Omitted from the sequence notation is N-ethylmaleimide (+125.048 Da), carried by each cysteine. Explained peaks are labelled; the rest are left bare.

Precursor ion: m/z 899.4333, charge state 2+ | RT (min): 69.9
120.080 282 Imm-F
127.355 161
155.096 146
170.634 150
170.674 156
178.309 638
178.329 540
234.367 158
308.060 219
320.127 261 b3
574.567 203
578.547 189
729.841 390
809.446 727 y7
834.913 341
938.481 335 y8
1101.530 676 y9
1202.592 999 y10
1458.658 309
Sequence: GDFYITYEPVGHMLR
Confidence: tentative
Runners-up: GDFYLTYEPVGHMLR (doubtful)

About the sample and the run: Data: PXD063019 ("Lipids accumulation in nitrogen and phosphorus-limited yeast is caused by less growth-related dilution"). Species listed for the study: Yarrowia lipolytica and Rhodotorula toruloides. Sample details: strain: IFO0880; material: cells; method: label-free data-dependent acquisition, Orbitrap Fusion Lumos. The protease here was trypsin. Fragmentation = HCD.